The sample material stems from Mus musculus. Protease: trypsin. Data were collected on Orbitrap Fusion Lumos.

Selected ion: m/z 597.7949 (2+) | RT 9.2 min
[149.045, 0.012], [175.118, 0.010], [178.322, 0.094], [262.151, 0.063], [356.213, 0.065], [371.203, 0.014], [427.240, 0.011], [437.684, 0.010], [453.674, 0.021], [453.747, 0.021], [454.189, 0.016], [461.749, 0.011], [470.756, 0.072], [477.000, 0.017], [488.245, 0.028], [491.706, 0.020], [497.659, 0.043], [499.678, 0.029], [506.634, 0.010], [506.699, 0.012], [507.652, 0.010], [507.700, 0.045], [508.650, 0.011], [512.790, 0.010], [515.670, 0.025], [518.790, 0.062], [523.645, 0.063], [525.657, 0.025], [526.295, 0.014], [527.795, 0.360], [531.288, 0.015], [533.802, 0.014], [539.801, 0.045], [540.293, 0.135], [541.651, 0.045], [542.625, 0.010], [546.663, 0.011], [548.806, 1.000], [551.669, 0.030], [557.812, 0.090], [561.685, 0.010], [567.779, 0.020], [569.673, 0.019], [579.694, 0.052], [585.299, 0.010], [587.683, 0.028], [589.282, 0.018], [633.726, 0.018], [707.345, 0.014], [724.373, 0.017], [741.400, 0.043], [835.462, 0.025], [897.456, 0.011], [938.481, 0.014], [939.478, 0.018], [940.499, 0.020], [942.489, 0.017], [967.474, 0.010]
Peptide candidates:
  [TMT6plex]-GS[Phospho]PRPESR, strong, 95%
PTMs: a TMT 6/10/11-plex tag on the N-terminus and phosphorylation on S2; Elemental formula: C43[13C]4H81N15[15N]O18P; Monoisotopic mass: 1193.5757 Da; Share of listed intensity explained: 45%; Protein match: Transmembrane protein 245 (Tmem245, B1AZA5); Protein positions: 15-22; Protein's organism: Mus musculus; Order taken from the database: G1-S2, P3-R4, P5-E6
Ion assignments:
175.12 → y1
262.15 → y2
488.25 → y4
741.40 → y6
371.20 → y6++
454.19 → b2
707.35 → b4
724.37 → y6-NH3
356.21 → b2-H3PO4
835.46 → b6-H3PO4
461.75 → b7-H3PO4++
548.81 → parent-H3PO4++
589.28 → parent-NH3++